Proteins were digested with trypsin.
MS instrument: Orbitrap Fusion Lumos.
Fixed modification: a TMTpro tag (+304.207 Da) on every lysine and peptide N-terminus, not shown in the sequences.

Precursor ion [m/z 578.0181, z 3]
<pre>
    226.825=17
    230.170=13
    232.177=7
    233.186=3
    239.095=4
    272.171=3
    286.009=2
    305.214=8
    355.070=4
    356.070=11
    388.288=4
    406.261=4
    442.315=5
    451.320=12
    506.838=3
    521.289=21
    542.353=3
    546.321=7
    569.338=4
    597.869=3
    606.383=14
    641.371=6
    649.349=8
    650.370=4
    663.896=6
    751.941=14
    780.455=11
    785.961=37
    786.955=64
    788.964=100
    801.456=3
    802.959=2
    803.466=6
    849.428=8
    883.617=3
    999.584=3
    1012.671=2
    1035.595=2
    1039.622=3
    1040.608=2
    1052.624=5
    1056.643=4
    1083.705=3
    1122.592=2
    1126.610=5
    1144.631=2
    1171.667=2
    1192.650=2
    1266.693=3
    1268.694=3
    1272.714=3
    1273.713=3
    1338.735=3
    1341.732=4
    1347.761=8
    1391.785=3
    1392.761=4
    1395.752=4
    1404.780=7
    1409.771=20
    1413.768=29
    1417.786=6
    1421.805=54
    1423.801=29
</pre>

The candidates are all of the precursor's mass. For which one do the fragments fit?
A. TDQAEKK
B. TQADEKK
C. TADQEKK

Selected: A, TDQAEKK.

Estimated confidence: high
Peak identities:
305.214	tag ion
406.261	b1+
442.315	y2++
451.320	y1+
506.838	y3++
521.289	b2+
542.353	y4++
597.869	y5-NH3++
606.383	y5++
641.371	b6++
649.349	b3+
663.896	y6++
849.428	b5+
883.617	y2+
1012.671	y3+
1083.705	y4+